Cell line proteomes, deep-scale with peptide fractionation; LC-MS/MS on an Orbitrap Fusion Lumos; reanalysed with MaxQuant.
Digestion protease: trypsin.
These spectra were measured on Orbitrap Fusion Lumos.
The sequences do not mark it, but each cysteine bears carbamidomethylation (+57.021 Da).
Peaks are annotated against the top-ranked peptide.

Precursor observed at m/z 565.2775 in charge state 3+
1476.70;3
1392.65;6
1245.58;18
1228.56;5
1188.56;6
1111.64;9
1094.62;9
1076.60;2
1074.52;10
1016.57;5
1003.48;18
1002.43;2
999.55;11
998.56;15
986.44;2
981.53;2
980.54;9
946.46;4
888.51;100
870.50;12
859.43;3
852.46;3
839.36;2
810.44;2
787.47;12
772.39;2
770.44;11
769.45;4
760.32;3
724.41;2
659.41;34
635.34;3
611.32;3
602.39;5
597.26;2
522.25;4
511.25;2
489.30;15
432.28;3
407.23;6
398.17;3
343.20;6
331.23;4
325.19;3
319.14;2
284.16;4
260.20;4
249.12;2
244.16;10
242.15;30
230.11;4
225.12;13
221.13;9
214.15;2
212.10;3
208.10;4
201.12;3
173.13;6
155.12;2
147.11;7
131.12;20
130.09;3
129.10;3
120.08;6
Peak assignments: 147.11 y1, 244.16 y2, 407.23 y3, 522.25 y4, 635.34 y5, 772.39 y6, 859.43 y7, 946.46 y8, 1003.48 y9, 1074.52 y10, 1188.56 y11, 1245.58 y12, 1392.65 y13, 201.12 b2, 129.10 y1-H2O, 130.09 y1-NH3, 1228.56 y12-NH3, 284.16 b3-H2O, 173.13 a2, 319.14 internal-FGN, 120.08 imm(F)
Suggested sequence: LSTFGNAGSSHLDYPK
P(correct): 0.99
Theoretical neutral mass: 1692.8107 Da
Precursor error: -0.0 ppm
Backbone bonds with an ion: 14 of 15
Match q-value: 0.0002
Stretches of unproven order: L1-S2